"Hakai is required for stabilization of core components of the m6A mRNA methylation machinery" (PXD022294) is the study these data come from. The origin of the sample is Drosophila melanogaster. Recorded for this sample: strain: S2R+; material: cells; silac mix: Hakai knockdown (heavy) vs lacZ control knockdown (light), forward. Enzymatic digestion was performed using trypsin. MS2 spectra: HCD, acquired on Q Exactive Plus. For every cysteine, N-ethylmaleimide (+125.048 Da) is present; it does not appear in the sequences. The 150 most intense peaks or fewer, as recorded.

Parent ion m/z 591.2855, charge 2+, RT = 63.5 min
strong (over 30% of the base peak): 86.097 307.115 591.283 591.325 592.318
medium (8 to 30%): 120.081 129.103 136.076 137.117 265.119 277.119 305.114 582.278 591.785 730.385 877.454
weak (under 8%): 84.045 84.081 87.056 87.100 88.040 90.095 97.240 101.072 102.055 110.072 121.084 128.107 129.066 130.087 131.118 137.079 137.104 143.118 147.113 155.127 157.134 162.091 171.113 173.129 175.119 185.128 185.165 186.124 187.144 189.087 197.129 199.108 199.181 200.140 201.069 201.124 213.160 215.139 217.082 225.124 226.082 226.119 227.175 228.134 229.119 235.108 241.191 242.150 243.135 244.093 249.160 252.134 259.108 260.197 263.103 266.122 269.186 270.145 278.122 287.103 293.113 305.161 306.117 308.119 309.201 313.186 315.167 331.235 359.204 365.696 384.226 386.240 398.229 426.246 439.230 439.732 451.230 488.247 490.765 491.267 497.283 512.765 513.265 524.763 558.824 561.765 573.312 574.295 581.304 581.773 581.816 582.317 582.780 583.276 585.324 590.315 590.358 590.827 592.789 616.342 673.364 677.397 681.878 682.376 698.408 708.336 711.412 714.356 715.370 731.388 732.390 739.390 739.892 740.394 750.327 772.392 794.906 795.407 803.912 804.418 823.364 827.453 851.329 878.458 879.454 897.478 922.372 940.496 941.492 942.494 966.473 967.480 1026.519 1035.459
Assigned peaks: 84.045 [Imm-E-H2O], 84.081 [Imm-K-NH3], 88.040 [Imm-D], 102.055 [Imm-E], 120.081 [Imm-F], 121.084 [Imm-F 13C], 175.119 [y1], 277.119 [a2], 278.122 [a2 13C], 287.103 [b2-H2O], 305.114 [b2], 306.117 [b2 13C], 315.167 [int GKE], 359.204 [y3], 365.696 [y7(2+)], 439.230 [y8(2+)], 439.732 [y8(2+) 13C], 488.247 [y4], 512.765 [y9(2+)], 513.265 [y9(2+) 13C], 582.278 [precursor-H2O(2+)], 582.780 [precursor-H2O(2+) 13C], 583.276 [precursor-H2O(2+) 13C2], 591.283 [precursor(2+)], 591.785 [precursor(2+) 13C], 616.342 [y5], 673.364 [y6], 730.385 [y7], 731.388 [y7 13C], 732.390 [y7 13C2], 823.364 [b7], 877.454 [y8], 878.458 [y8 13C], 879.454 [y8 13C2]
Peptide call: [Acetyl]-DFFGGKEPSR
Confidence: 0.45
Also possible: anything else - 0.55